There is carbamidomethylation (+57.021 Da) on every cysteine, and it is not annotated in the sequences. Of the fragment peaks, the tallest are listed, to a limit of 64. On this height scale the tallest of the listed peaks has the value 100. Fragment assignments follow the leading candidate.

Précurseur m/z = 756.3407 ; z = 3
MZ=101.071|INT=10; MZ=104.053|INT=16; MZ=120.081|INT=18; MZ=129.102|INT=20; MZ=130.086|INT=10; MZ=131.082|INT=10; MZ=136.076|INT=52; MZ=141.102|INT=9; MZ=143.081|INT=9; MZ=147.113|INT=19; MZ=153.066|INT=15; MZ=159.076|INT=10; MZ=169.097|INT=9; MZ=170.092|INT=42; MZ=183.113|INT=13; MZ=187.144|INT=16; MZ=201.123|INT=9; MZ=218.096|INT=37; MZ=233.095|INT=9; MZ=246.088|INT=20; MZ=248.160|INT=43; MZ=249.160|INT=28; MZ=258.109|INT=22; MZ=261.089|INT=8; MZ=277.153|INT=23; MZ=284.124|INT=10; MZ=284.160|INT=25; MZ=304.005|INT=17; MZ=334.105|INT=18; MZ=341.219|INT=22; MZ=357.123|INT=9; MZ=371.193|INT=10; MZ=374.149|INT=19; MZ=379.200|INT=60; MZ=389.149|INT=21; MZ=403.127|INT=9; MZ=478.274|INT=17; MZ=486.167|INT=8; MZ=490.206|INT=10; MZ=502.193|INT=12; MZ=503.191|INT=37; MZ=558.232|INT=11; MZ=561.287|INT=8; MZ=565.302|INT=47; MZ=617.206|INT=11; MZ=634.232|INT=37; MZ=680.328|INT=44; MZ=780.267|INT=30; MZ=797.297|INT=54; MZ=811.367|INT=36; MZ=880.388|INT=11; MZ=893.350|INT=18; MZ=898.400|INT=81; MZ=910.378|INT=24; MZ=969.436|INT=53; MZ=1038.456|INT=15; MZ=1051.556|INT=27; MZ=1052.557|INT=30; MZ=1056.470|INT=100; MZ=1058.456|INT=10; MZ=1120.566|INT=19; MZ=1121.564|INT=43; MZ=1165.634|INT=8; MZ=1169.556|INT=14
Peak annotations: 101.071 (imm(Q)), 104.053 (imm(M)), 129.102 (y1-18), 130.086 (y1-17), 131.082 (int SA-28), 136.076 (imm(Y)), 147.113 (y1), 159.076 (int SA), 183.113 (int LS-18), 201.123 (int LS), 218.096 (a2), 233.095 (int MT), 246.088 (b2), 248.160 (y2), 249.160 (int YL-28), 258.109 (int QE), 261.089 (int EM), 277.153 (int YL), 334.105 (int SMD), 357.123 (b3-17), 374.149 (b3), 379.200 (y3), 389.149 (int MQE), 478.274 (y4), 486.167 (b4-17), 503.191 (b4), 565.302 (y5), 617.206 (b5-17), 634.232 (b5), 680.328 (y6), 780.267 (b6-17), 797.297 (b6), 811.367 (y7), 880.388 (y8-18), 893.350 (b7-17), 898.400 (y8), 910.378 (b7), 969.436 (y9), 1038.456 (y10-18), 1056.470 (y10), 1169.556 (y11)
Top candidate: NMQEMYLSTLSASMDSVMTK
Probability correct: 99%
Alternative assignments: -
PTMs: none | Elemental formula: C93H155N23O34S4 | Backbone bonds with an ion: 17 of 19 | Protein: MotA/TolQ/ExbB proton channel domain-containing protein (HCBAA847_1200, A0AAI8MNA7) | Neutral mass: 2266.000 Da

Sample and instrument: Origin (species): Helicobacter cinaedi CCUG 18818 = ATCC BAA-847. Sample conditions: strain: ATCC BAA-847. Proteolysis: trypsin. MS used: Q Exactive HF.